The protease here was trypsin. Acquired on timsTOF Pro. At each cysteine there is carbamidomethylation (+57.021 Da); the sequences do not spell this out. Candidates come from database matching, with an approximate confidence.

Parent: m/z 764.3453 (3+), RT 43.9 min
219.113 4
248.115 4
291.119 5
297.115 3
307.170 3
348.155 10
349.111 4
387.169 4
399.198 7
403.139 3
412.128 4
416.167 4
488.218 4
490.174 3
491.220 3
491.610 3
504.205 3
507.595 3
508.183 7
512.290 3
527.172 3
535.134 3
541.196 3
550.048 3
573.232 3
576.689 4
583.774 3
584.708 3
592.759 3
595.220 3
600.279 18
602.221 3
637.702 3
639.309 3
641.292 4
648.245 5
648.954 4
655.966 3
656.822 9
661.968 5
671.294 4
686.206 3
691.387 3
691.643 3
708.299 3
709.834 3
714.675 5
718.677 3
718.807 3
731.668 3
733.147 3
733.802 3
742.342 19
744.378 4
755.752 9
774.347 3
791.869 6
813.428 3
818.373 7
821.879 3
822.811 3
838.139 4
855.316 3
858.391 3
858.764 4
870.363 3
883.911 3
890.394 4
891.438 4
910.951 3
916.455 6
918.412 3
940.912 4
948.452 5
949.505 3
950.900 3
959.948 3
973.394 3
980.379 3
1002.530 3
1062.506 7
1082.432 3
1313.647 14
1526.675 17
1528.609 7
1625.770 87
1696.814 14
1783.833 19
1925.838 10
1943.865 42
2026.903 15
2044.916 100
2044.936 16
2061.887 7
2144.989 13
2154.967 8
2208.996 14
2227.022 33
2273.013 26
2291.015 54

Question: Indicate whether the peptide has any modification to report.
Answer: Yes; oxidation on M1.

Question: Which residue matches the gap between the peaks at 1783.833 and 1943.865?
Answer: Observed 160.032, residue mass 160.031, matched to cysteine (C) with carbamidomethylation.

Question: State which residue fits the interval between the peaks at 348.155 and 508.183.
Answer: The match is cysteine (C) with carbamidomethylation: gap 160.028, residue mass 160.031.

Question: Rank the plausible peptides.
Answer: M(ox)VTCSAPTDIHNGFMTIHDK (confidence 99%)

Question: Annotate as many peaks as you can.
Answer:
y18	2044.916
y14	1625.770
parent	2291.015
y17	1943.865
y16	1783.833
y10++	600.279
y18-H2O	2026.903
y15	1696.814
y17-H2O	1925.838
b3	348.155
y11++	656.822
b4	508.183
y9	1062.506
y3	399.198
b6-H2O	648.245
y8	948.452
a2	219.113
y6	744.378
b16++	890.394
y7	891.438
b4-H2O	490.174
b5	595.220
y5++	307.170
b14++	774.347
y16-NH3++	883.911
y4	512.290